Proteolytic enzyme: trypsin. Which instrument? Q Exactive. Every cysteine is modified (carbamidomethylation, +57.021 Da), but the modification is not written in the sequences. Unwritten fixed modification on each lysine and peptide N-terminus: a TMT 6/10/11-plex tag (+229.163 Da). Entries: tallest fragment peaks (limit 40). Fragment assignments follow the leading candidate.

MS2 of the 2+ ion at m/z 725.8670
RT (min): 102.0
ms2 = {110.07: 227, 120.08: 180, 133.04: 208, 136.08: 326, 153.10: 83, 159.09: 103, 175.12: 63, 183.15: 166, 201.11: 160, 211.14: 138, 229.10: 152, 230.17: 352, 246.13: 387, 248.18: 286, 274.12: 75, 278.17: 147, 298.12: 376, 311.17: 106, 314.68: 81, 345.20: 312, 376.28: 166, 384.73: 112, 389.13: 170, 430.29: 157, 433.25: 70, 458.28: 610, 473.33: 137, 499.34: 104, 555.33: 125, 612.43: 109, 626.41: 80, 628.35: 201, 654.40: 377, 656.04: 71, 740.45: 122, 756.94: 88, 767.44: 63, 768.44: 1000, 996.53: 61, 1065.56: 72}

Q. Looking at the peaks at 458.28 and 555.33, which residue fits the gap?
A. It works out to 97.05, which fits proline (P) (residue mass 97.05).

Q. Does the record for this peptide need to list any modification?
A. None to report.

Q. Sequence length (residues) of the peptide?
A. Its length is 10 residues.

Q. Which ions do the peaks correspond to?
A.
  345.20 b1
  458.28 b2
  555.33 b3
  654.40 b4
  768.44 b5
  996.53 b7
  430.29 a2
  626.41 a4
  740.45 a5
  311.17 int(PVN)
  389.13 int(PMC)
  133.04 imm(C(cam))
  136.08 imm(Y)
  230.17 whole tag

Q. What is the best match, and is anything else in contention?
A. DIPVNPMCIY (0.99)

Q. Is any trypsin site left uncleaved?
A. Zero missed sites.